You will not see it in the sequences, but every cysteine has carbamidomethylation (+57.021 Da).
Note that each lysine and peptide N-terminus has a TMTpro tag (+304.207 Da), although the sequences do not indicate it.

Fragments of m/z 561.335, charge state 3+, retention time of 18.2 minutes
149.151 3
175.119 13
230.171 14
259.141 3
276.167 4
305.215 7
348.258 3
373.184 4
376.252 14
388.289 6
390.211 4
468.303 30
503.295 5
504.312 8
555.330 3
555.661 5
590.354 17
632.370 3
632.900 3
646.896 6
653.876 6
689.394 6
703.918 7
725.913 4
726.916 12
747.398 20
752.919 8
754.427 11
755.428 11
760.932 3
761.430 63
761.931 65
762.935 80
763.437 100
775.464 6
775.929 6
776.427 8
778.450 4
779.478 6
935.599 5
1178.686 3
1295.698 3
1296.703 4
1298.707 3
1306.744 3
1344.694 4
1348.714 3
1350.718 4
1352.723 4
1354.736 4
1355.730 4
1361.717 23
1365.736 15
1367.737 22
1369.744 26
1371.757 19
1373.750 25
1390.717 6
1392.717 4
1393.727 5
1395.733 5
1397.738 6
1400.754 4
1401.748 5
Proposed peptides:
1. AQQDKLNTR (prob. 99%)
Elemental formula: C59[13C]14H126N18[15N]4O22; Monoisotopic mass: 1680.9768 Da; Matched intensity: 23%; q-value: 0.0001; Protein match: Spectrin beta chain, non-erythrocytic 1 (Sptbn1, Q62261); Position in protein: 928-936
Peak labels:
149.151 3 ?
175.119 13 y(1)
230.171 14 ?
259.141 3 y(2)-NH3
276.167 4 y(2)
305.215 7 intact tag
348.258 3 a(1)
373.184 4 y(3)-NH3
376.252 14 b(1)
388.289 6 ?
390.211 4 y(3)
468.303 30 y(5)^2
503.295 5 y(4)
504.312 8 b(2)
555.330 3 precursor-H2O^3
555.661 5 precursor-NH3^3
590.354 17 b(5)^2
632.370 3 b(3)
632.900 3 ?
646.896 6 b(6)^2
653.876 6 y(8)^2
689.394 6 ?
703.918 7 b(7)^2
725.913 4 ?
726.916 12 ?
747.398 20 b(4)
752.919 8 ?
754.427 11 ?
755.428 11 ?
760.932 3 ?
761.430 63 ?
761.931 65 ?
762.935 80 ?
763.437 100 ?
775.464 6 internal-DKLN
775.929 6 ?
776.427 8 ?
778.450 4 ?
779.478 6 ?
935.599 5 y(5)
1178.686 3 y(7)
1295.698 3 ?
1296.703 4 ?
1298.707 3 ?
1306.744 3 y(8)
1344.694 4 ?
1348.714 3 ?
1350.718 4 ?
1352.723 4 ?
1354.736 4 ?
1355.730 4 ?
1361.717 23 ?
1365.736 15 ?
1367.737 22 ?
1369.744 26 ?
1371.757 19 ?
1373.750 25 ?
1390.717 6 ?
1392.717 4 ?
1393.727 5 ?
1395.733 5 ?
1397.738 6 ?
1400.754 4 ?
1401.748 5 ?

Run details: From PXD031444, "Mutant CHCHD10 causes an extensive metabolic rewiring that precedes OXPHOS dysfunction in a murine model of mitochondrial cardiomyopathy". The sample was obtained from Mus musculus. Conditions of this sample: material: heart. Cleaved with trypsin. Mass spectrometer Orbitrap Fusion Lumos, fragmentation HCD.